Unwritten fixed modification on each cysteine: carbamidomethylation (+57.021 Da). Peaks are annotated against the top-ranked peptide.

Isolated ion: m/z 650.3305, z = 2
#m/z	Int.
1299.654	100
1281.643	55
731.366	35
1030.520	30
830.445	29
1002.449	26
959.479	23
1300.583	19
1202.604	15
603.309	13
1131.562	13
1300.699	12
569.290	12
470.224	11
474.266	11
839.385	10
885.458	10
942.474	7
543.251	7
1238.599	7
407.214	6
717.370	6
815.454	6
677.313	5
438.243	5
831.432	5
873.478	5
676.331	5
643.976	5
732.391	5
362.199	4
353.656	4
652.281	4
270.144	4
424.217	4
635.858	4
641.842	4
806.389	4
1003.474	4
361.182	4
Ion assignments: 361.182 (y3 +ADR); 474.266 (y4 +I); 603.309 (y5 +E); 731.366 (y6 +Q); 830.445 (y7 +V); 959.479 (y8 +E); 1030.520 (y9 +A); 1131.562 (y10 +T); 1202.604 (y11 +A); 270.144 (b3 +PAT); 470.224 (b5 +AE); 569.290 (b6 +V); 407.214 (y7-NH3^2); 1299.654 (p)
Possible peptides:
- PATAEVQEIADR - 99%
Molecular formula: C54H90N16O21
Monoisotopic mass: 1298.6466 Da
Bonds covered: 9 of 11
Source protein: Cystatin-A (Csta, P56567)
Position in protein: 11-22
Neutral mass: 1298.646 Da
Order not fixed by the main ion series: A10-R12

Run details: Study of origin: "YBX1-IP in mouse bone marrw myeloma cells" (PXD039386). The sample under study is from Mus musculus. Sample details: material: bone marrow myeloma cells; treatment: immunoprecipitation with anti-YBX1 antibody; extract: YBX1 immunoprecipitate, in-gel trypsin digest. The enzyme used for digestion was trypsin. Fragmentation was carried out by CID, with Q Exactive HF as the instrument.